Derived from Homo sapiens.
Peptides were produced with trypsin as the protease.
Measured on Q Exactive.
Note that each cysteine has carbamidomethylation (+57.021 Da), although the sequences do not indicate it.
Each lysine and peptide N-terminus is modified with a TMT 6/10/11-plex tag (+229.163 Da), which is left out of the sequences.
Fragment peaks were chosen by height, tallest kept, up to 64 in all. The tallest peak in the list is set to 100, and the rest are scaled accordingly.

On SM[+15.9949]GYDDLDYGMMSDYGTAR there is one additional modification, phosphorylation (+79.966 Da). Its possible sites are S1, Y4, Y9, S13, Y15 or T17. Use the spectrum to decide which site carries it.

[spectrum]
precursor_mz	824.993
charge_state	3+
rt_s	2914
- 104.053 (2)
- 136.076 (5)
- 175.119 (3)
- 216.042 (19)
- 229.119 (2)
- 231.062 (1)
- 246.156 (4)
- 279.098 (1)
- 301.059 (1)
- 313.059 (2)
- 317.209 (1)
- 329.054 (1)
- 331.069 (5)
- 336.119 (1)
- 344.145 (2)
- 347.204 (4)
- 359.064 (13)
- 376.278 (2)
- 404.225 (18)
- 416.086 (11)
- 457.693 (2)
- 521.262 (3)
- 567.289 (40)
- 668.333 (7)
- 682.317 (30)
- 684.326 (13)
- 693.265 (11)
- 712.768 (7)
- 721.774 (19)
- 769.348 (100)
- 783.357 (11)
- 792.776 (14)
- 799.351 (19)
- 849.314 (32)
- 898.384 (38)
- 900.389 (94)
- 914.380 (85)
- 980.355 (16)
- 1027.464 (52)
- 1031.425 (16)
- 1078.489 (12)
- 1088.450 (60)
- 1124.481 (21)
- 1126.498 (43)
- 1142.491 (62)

The modification resides on Y9; written in full, SM[+15.9949]GYDDLDY[+79.9663]GMMSDYGTAR. The site that agrees with y7 at 769.348, y8 at 900.389 and y10 at 1088.450 is Y9 and not S13. The observation of b6 at 914.380, b7 at 1027.464 and b8 at 1142.491 is consistent with Y9 and inconsistent with Y4. Ion(s) y7 at 769.348, y8 at 900.389 and y10 at 1088.450: match for Y9, no match for Y15.

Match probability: 99%
Interpreted peaks: 104.053 is imm M | 136.076 is imm Y | 175.119 is y1 | 216.042 is imm Y(ph) | 229.119 is internal DL | 231.062 is internal DD | 246.156 is y2 | 279.098 is internal YD | 301.059 is internal Y[+79.9663]G | 331.069 is internal DY[+79.9663]-CO | 336.119 is internal GYD | 344.145 is internal DDL | 347.204 is y3 | 359.064 is internal DY[+79.9663] | 404.225 is y4 | 416.086 is internal DY[+79.9663]G | 521.262 is b3 | 567.289 is y5 | 682.317 is y6 | 684.326 is b4 | 769.348 is y7 | 799.351 is b5 | 900.389 is y8 | 914.380 is b6 | 1027.464 is b7 | 1031.425 is y9 | 1078.489 is b8-CH4SO | 1088.450 is y10 | 1124.481 is b8-H2O | 1142.491 is b8